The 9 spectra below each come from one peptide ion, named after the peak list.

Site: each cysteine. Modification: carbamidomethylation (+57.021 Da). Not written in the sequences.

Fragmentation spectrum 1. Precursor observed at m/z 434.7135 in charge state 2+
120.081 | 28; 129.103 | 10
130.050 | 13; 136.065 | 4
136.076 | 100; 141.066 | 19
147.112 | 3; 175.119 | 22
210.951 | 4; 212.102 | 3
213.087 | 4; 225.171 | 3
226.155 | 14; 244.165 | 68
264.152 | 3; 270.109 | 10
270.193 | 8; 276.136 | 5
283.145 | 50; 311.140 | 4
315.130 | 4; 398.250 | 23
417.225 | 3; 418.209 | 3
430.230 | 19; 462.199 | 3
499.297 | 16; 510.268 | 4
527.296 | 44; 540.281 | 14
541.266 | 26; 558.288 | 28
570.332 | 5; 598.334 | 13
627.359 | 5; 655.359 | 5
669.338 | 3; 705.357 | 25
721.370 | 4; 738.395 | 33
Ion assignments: imm F (120.081), y1-H2O (129.103), imm Y (136.076), y1 (147.112), y2-H2O (226.155), y2 (244.165), FQ internal (276.136), a2 (283.145), b2 (311.140), QGE internal (315.130), y4 (430.230), FQGE internal (462.199), y5-H2O (540.281), y5-NH3 (541.266), y5 (558.288), y6 (705.357)
Leading candidate: YFQGEPK
Est. probability: 0.90
Other possibilities: nothing close
Mods: none | Cleavages seen: 5 of 6

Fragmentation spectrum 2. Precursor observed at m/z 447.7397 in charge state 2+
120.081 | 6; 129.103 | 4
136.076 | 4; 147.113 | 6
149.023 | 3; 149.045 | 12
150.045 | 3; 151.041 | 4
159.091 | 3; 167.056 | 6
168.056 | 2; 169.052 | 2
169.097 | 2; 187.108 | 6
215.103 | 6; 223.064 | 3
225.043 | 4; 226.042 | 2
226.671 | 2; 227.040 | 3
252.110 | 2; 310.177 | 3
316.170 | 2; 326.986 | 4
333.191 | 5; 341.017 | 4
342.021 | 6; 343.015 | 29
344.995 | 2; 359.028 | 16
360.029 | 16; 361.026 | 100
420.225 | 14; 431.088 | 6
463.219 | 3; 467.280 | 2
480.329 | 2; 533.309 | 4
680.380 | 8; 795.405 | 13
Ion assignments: imm F (120.081), y1-H2O (129.103), y1 (147.113), imm W (159.091), a2 (187.108), b2 (215.103), y2-NH3 (316.170), y2 (333.191), y3 (420.225), DFIS internal (463.219), y4 (533.309), y5 (680.380), y6 (795.405)
Leading candidate: VDFISWK
Est. probability: 0.95
Other possibilities: nothing close
Mods: none | Cleavages seen: 6 of 6

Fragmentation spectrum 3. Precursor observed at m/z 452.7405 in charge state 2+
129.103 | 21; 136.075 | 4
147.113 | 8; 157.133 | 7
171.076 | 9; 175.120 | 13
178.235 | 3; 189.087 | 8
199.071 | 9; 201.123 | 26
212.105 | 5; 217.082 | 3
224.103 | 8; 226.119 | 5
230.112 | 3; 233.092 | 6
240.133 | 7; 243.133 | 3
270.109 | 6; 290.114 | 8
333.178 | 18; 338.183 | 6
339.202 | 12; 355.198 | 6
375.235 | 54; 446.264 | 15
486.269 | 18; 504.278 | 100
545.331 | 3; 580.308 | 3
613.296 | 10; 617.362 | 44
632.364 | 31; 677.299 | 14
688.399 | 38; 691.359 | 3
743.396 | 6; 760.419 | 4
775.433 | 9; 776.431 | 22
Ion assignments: y1 (175.120), a2 (189.087), b2-H2O (199.071), SI internal (201.123), b2 (217.082), LE internal (243.133), b3-H2O (270.109), y3 (375.235), y4-H2O (486.269), y4 (504.278), y5 (617.362), y6 (688.399), y7 (775.433)
Leading candidate: ESALESIR
Est. probability: 0.95
Other possibilities: nothing close
Mods: none | Cleavages seen: 6 of 7

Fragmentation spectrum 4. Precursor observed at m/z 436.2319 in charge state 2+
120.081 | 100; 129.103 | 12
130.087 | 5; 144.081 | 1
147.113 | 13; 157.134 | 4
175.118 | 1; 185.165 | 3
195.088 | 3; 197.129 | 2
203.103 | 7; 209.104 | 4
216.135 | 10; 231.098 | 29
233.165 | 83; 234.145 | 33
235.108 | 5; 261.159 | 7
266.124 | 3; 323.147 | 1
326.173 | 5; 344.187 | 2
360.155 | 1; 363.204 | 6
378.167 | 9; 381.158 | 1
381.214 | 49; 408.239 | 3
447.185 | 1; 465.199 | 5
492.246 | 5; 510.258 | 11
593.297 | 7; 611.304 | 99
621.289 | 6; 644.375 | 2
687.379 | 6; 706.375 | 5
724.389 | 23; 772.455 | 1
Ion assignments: imm F (120.081), y1-H2O (129.103), y1-NH3 (130.087), y1 (147.113), TE-CO internal (203.103), y2-H2O (216.135), TE internal (231.098), a2 (233.165), y2 (234.145), FS internal (235.108), b2 (261.159), TEF-H2O internal (360.155), y3-H2O (363.204), TEF internal (378.167), y3 (381.214), TEFS internal (465.199), y4-H2O (492.246), y4 (510.258), y5-H2O (593.297), y5 (611.304), y6-H2O (706.375), y6 (724.389)
Leading candidate: FITEFSK
Est. probability: 0.98
Other possibilities: nothing close
Mods: none | Cleavages seen: 6 of 6

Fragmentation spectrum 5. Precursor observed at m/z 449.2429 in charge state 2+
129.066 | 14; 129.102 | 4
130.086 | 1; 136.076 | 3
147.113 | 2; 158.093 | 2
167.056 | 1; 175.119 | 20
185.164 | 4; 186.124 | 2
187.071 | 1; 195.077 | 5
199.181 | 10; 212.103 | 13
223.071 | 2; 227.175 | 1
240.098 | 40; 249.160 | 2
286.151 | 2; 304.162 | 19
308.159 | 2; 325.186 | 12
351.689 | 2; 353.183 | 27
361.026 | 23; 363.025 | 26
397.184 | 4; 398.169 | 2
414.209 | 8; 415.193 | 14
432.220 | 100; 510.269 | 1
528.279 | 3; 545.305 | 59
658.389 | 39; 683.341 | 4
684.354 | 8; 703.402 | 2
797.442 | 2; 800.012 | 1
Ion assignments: y1-NH3 (158.093), y1 (175.119), LI-CO internal (199.181), a2 (212.103), b2-NH3 (223.071), LI internal (227.175), b2 (240.098), y2-H2O (286.151), y2 (304.162), a3 (325.186), b3 (353.183), y3-H2O (414.209), y3-NH3 (415.193), y3 (432.220), y4-NH3 (528.279), y4 (545.305), y5 (658.389)
Leading candidate: [-17.0265]-QQLIQER
Est. probability: 0.95
Other possibilities: nothing close
Mods: cyclisation to pyroglutamate on the N-terminus | Cleavages seen: 5 of 6

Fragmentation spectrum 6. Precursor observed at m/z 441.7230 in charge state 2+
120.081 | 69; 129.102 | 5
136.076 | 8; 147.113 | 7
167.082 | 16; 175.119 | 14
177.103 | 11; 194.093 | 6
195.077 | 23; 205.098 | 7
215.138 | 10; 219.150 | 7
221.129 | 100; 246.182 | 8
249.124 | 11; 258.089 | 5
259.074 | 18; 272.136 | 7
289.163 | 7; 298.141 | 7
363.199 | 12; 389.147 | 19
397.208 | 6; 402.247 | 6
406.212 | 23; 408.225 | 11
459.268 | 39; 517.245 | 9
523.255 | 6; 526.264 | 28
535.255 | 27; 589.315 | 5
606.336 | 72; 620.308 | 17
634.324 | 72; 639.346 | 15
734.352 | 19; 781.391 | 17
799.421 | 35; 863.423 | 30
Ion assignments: imm F (120.081), y1-H2O (129.102), y1 (147.113), a2 (221.129), y2 (246.182), b2 (249.124), VEC internal (389.147), y3 (406.212), y4-H2O (517.245), y4 (535.255), y5 (634.324), y6 (781.391)
Leading candidate: TFVECVK
Est. probability: 0.98
Other possibilities: nothing close
Mods: only the fixed ones | Cleavages seen: 6 of 6

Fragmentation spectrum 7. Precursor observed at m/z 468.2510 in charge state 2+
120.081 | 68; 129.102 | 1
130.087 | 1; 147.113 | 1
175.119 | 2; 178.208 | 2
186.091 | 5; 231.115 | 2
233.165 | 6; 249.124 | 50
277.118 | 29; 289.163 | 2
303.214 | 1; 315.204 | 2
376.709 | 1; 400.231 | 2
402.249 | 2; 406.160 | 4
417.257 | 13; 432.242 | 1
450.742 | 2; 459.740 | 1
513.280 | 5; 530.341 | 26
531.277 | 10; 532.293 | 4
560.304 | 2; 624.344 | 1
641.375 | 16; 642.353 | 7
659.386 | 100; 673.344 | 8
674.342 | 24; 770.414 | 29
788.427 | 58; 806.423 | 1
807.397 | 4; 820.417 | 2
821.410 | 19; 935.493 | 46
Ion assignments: imm F (120.081), y1-H2O (129.102), y1-NH3 (130.087), y1 (147.113), a2 (249.124), b2 (277.118), y2 (303.214), y3-NH3 (400.231), b3 (406.160), y3 (417.257), precursor-NH3^2 (459.740), ELNR internal (513.280), y4 (530.341), y5-H2O (641.375), y5-NH3 (642.353), y5 (659.386), y6-H2O (770.414), y6 (788.427), precursor (935.493)
Leading candidate: FEELNRK
Est. probability: 0.95
Other possibilities: nothing close
Mods: none | Cleavages seen: 6 of 6

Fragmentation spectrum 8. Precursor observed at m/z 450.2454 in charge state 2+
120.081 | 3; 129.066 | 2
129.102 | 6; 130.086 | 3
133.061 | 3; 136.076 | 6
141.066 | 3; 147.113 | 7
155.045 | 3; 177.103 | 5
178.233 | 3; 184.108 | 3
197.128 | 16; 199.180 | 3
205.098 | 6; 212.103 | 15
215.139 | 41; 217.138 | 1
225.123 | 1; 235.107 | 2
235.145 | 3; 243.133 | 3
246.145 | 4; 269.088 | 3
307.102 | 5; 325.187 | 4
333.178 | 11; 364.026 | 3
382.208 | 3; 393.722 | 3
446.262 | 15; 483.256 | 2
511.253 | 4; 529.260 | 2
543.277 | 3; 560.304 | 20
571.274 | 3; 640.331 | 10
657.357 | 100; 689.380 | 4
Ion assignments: y1-H2O (129.102), y1-NH3 (130.086), y1 (147.113), PN-CO internal (184.108), PN internal (212.103), a2 (215.139), b2-H2O (225.123), b2 (243.133), LPN internal (325.187), y3 (333.178), PNLG internal (382.208), y4 (446.262), PNLGE internal (511.253), y5-NH3 (543.277), y5 (560.304), y6-NH3 (640.331), y6 (657.357)
Leading candidate: ELPNLGEK
Est. probability: 0.90
Other possibilities: nothing close
Mods: none | Cleavages seen: 5 of 7

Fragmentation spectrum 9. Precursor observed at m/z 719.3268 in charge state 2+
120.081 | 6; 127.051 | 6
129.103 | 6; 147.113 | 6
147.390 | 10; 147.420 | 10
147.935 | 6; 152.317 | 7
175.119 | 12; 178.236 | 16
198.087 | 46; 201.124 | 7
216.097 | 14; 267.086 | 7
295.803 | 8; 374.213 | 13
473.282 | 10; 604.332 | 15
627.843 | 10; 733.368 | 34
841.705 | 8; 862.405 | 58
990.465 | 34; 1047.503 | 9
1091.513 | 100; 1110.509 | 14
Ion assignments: y1 (175.119), b2-H2O (198.087), b2 (216.097), y6 (733.368), y7 (862.405)
Leading candidate: QSLCSEMGQELR
Est. probability: 0.85
Other possibilities: nothing close
Mods: only the fixed ones | Cleavages seen: 4 of 11

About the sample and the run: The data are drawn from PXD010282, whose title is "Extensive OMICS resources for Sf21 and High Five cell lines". Species listed for the study: Spodoptera frugiperda and Trichoplusia ni. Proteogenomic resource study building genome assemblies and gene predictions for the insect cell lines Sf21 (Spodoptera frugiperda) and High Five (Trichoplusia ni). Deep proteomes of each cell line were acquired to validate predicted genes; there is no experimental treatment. Enzyme: trypsin. The peak lists were processed by MaxQuant, which moves fragments of known charge to their 1+ m/z.